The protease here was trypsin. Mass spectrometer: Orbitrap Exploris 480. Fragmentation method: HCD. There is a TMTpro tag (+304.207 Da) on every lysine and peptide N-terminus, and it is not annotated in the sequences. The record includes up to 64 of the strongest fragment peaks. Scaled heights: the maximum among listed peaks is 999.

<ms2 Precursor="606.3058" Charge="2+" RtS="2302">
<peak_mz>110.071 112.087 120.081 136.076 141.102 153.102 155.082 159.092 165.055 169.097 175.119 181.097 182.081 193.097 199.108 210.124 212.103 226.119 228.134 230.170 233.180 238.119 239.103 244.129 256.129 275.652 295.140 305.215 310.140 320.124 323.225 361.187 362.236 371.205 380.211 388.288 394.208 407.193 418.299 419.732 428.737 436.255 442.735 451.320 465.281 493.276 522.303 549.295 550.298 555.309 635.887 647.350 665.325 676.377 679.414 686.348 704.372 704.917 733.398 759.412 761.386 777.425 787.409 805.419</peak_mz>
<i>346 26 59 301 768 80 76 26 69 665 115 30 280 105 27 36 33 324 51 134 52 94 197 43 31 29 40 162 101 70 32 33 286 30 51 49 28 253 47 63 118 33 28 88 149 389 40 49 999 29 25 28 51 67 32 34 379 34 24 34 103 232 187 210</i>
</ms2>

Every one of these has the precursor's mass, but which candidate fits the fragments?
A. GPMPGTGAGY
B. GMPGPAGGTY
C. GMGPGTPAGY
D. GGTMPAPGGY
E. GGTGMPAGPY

Choose C, GMGPGTPAGY.

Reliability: 99%
Annotation: y1 (182.081), y2 (239.103), y3 (310.140), y4 (407.193), b1 (362.236), b2 (493.276), b3 (550.298), b4 (647.350), b5 (704.372), b6 (805.419), b6-H2O (787.409), a2 (465.281), a3 (522.303), a5 (676.377), a6 (777.425), PA-CO internal (141.102), GP internal (155.082), PA internal (169.097), TP-H2O internal (181.097), TP internal (199.108), GPG internal (212.103), PAG internal (226.119), PGT-H2O internal (238.119), PGT internal (256.129), immonium Y (136.076), intact tag (305.215)